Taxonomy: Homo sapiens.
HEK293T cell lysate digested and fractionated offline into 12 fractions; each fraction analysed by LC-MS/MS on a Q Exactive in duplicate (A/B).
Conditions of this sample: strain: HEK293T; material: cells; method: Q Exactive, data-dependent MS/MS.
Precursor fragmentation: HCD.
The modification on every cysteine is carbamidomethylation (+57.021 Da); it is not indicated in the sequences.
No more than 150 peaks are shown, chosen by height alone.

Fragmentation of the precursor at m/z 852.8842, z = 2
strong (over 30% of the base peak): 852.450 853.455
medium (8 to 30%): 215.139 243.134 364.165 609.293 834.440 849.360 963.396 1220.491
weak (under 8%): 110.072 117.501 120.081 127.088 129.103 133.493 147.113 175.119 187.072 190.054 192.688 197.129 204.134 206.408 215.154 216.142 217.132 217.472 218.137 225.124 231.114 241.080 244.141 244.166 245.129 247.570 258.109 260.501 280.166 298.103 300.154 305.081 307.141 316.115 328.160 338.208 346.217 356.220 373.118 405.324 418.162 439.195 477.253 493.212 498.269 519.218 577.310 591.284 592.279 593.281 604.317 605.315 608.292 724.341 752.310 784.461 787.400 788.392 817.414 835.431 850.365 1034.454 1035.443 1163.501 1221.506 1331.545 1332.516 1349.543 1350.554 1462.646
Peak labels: 147.113 is y1, 204.134 is y2, 364.165 is y3, 477.253 is y4, 592.279 is y5, 752.310 is y6, 849.360 is y7, 963.396 is y8, 1034.454 is y9, 1163.501 is y10, 1220.491 is y11, 1349.543 is y12, 1462.646 is y13, 243.134 is b2, 356.220 is b3, 129.103 is y1-H2O, 1331.545 is y12-H2O, 1332.516 is y12-NH3, 225.124 is b2-H2O, 338.208 is b3-H2O, 724.341 is b7-H2O, 215.139 is a2, 187.072 is internal-EG, 258.109 is internal-GEA, 298.103 is internal-EGE-H2O, 300.154 is internal-IEG, 316.115 is internal-EGE, 373.118 is internal-PCD, 216.142 is a2 iso1, 593.281 is y5 iso1, 850.365 is y7 iso1, 1350.554 is y12 iso1
Possible peptides:
1) ELIEGEANPCDICGK 55%
2) ELIEGEANPCN[Deamidated]ICGK 35%
Observed mass: 1703.754 Da